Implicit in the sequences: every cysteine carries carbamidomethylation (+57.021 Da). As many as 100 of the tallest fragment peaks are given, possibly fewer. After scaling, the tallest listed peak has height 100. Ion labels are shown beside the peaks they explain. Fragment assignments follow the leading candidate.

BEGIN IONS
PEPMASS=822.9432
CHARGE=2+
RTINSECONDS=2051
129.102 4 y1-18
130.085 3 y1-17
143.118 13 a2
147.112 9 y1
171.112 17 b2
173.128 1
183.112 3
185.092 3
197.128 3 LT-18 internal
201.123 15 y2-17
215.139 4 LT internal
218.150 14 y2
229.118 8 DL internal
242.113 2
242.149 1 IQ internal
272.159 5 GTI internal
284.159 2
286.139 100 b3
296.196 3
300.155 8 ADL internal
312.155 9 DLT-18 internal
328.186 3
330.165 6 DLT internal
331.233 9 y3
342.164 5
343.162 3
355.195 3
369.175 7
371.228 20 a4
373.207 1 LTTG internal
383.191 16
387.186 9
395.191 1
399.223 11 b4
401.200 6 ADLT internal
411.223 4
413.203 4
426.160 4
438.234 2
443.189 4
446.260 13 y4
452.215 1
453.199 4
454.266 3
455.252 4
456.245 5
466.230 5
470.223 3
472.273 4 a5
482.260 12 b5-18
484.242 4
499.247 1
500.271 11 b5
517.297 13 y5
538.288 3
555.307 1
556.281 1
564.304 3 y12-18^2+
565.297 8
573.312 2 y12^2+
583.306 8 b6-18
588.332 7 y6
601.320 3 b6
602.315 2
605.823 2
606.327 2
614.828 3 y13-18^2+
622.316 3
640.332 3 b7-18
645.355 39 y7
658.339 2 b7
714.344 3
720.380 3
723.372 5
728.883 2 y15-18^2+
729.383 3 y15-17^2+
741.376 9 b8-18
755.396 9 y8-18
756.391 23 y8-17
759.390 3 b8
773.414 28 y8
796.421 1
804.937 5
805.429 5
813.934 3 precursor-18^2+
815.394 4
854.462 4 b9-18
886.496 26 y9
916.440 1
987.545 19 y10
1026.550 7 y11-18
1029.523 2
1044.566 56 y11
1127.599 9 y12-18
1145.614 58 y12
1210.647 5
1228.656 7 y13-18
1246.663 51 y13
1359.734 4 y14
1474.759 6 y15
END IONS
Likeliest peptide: VADLTTGTIQGAADLAK, probability 99%
Elemental formula: C70H121N19O26
Calculated monoisotopic mass: 1643.8730 Da
Mass error: -0.7 ppm
Intensity explained: 81%
Cleavages seen: 15 of 16
From protein: Neuropeptide (NEZAVI_LOCUS15768, A0A9P0MZJ6)
Residues: 359-375
Observed mass: 1643.872 Da
Order taken from the database: V1-A2

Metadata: The sample is from Nezara viridula. Sample details: material: salivary glands; sex and stage: mature female; extract: soluble protein extract, trypsin digest. Proteolytic enzyme: trypsin. Tandem mass spectra were obtained on Q Exactive Plus.